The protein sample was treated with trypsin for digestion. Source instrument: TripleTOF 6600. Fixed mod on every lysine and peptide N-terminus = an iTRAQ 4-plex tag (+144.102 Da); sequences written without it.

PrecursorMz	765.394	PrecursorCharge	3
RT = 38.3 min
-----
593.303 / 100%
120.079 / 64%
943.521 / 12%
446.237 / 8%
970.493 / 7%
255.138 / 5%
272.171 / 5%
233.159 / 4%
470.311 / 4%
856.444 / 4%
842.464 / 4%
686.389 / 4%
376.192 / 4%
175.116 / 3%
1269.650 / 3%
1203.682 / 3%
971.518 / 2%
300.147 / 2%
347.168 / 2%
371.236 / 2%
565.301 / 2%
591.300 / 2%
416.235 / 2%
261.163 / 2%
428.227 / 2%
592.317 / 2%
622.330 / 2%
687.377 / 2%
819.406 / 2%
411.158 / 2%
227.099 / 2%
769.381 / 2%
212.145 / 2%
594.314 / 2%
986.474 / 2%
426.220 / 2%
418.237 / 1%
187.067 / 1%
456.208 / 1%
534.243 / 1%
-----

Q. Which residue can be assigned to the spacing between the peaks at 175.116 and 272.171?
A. The distance between the peaks is 97.055, which fits the residue mass of proline (P), 97.053.

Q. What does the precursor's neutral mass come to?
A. Mass (neutral) 2293.160 Da, computed as (m/z − 1.00728) × 3.

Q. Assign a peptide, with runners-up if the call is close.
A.
* DSVFPENSAFLTGVTDVVPR, 99%

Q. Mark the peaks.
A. immonium F = 120.079, y(1) = 175.116, internal PE = 227.099, y(2)-NH3 = 255.138, internal FL = 261.163, y(2) = 272.171, b(2) = 347.168, y(3) = 371.236, a(3) = 418.237, b(3)-H2O = 428.227, b(3) = 446.237, y(4) = 470.311, b(4) = 593.303, b(4) iso1 = 594.314, y(6) = 686.389, b(6) = 819.406, y(8) = 842.464, y(9) = 943.521, y(11) = 1203.682

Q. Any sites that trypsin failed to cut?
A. No missed sites.

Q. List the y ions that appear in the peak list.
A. y1, y2, y3, y4, y6, y8, y9 and y11.